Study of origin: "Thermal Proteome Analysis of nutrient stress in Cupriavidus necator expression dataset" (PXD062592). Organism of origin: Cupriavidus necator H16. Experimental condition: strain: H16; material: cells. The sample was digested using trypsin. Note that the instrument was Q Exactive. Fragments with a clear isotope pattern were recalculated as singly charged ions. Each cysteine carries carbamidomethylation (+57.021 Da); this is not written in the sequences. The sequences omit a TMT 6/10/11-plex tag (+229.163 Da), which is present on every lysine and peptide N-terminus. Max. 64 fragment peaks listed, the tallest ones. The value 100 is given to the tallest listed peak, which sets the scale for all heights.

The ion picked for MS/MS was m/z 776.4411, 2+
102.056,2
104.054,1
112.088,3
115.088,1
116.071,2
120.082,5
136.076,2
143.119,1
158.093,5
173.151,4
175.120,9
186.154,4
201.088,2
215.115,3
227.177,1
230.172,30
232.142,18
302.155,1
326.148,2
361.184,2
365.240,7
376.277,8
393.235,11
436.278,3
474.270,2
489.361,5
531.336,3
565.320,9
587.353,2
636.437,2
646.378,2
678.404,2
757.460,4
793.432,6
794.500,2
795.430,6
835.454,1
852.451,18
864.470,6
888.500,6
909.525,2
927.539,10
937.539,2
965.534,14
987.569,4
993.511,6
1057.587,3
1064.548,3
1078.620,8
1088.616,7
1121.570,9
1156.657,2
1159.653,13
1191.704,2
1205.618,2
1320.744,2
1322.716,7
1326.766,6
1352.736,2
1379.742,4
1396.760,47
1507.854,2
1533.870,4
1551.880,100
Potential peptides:
  YATVMGLLLEGR: confident
PTMs: only the fixed ones; Precursor mass error: -1.1 ppm; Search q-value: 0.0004; Protein: Cell division protein FtsA (ftsA, Q0K6M8); Position in protein: 368-379; Protein's organism: Cupriavidus necator; Stretches of unproven order: none
Assignments:
102.056,2 (imm E)
104.054,1 (imm M)
112.088,3 (imm R-NH3)
115.088,1 (?)
116.071,2 (?)
120.082,5 (?)
136.076,2 (imm Y)
143.119,1 (?)
158.093,5 (y1-NH3+)
173.151,4 (?)
175.120,9 (y1+)
186.154,4 (?)
201.088,2 (?)
215.115,3 (y2-NH3+)
227.177,1 (?)
230.172,30 (tag ion)
232.142,18 (y2+)
302.155,1 (int(MGL))
326.148,2 (?)
361.184,2 (y3+)
365.240,7 (a1+)
376.277,8 (?)
393.235,11 (b1+)
436.278,3 (a2+)
474.270,2 (y4+)
489.361,5 (?)
531.336,3 (?)
565.320,9 (b3+)
587.353,2 (y5+)
636.437,2 (?)
646.378,2 (b4-H2O+)
678.404,2 (?)
757.460,4 (y7+)
793.432,6 (?)
794.500,2 (?)
795.430,6 (b5+)
835.454,1 (?)
852.451,18 (b6+)
864.470,6 (?)
888.500,6 (y8+)
909.525,2 (?)
927.539,10 (?)
937.539,2 (a7+)
965.534,14 (b7+)
987.569,4 (y9+)
993.511,6 (?)
1057.587,3 (?)
1064.548,3 (?)
1078.620,8 (b8+)
1088.616,7 (y10+)
1121.570,9 (?)
1156.657,2 (?)
1159.653,13 (y11+)
1191.704,2 (b9+)
1205.618,2 (?)
1320.744,2 (b10+)
1322.716,7 (?)
1326.766,6 (?)
1352.736,2 (?)
1379.742,4 (?)
1396.760,47 (?)
1507.854,2 (?)
1533.870,4 (?)
1551.880,100 (p+)